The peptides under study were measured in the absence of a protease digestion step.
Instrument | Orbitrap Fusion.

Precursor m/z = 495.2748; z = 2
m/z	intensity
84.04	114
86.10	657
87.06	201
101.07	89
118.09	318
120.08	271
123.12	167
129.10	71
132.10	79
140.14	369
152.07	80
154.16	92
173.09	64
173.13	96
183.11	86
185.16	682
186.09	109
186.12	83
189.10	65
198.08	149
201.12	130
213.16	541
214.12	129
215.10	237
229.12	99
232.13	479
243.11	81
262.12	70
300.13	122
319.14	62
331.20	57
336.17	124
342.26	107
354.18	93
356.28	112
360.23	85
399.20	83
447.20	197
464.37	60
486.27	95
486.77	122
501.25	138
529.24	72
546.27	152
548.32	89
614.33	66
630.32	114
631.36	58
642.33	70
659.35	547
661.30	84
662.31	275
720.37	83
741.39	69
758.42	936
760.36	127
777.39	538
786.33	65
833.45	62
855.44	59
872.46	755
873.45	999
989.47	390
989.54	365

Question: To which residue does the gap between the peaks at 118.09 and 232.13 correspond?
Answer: Peak-to-peak difference 114.04; matches asparagine (N), residue mass 114.04.

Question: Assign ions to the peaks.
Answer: 118.09 [y1 +V], 232.13 [y2 +N], 331.20 [y3 +V], 630.32 [y7], 777.39 [y8 +F], 213.16 [b2 +VL], 360.23 [b3 +F], 659.35 [b7], 758.42 [b8 +V], 872.46 [b9 +N], 214.12 [y2-H2O], 215.10 [y2-NH3], 760.36 [y8-NH3], 873.45 [y9-NH3], 642.33 [b7-NH3], 741.39 [b8-NH3], 855.44 [b9-NH3], 185.16 [a2], 631.36 [a7], 486.27 [prec-H2O++], 486.77 [prec-NH3++], 989.54 [prec], 186.09 [int GQ], 243.11 [int GGQ], 262.12 [int FGG], 300.13 [int GGGQ], 319.14 [int FGGG], 399.20 [int GQVN], 84.04 [immonium Q-NH3], 86.10 [immonium L/I], 87.06 [immonium N], 101.07 [immonium Q], 120.08 [immonium F]

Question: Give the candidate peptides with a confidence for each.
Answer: VLFGGGQVNV
Reliability: high

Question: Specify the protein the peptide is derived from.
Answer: Putative ATP-dependent RNA helicase DHX57 (DHX57, Q6P158), residues 1306 to 1315.

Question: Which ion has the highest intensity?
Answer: What appears at m/z 873.45 is y9-NH3, namely the last 9 residues (LFGGGQVNV), charge 1+ after loss of ammonia.

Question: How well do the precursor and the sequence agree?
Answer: Calculated m/z 495.2744 implies an error of +0.9 ppm.